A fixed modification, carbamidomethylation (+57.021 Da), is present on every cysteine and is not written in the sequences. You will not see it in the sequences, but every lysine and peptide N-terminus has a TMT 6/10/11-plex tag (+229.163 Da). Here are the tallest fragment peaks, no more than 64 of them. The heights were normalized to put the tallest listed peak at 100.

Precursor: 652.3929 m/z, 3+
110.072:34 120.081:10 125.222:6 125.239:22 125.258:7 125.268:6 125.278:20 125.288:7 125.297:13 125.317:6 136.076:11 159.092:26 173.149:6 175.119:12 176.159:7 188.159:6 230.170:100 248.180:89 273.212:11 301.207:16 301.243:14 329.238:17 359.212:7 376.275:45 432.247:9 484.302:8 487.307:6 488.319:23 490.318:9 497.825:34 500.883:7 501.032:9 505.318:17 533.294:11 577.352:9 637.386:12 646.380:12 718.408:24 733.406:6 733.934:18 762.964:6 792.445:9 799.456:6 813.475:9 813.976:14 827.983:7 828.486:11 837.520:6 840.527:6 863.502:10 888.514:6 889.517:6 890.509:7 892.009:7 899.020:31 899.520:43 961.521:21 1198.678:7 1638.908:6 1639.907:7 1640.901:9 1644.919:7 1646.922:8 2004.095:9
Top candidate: AMTLSLDKFNK
Probability: 0.99
Elemental formula: C80[13C]12H154N17[15N]3O23S; Theoretical neutral mass: 1954.1530 Da; Precursor error: +2.0 ppm; Protein match: Cystatin fetuin-B-type domain-containing protein (fetub, A0A8C5CSQ7); Taxon: Gadus morhua; Order taken from the database: L6-D7
Peak identities: 120.081 Imm-F, 230.170 tag ion, 273.212 a(1), 301.207 b(1), 376.275 y(1), 432.247 b(2), 490.318 y(2), 497.825 y(4)++, 533.294 b(3), 637.386 y(3), 646.380 b(4), 733.406 b(5), 827.983 y(10)++, 828.486 b(6)-H2O, 961.521 b(7)

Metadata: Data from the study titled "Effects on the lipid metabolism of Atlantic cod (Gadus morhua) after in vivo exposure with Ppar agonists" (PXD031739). Sampled organism(s): Gadus morhua. Recorded for this sample: material: liver. Digested with trypsin. How were the spectra acquired? On Q Exactive, using HCD.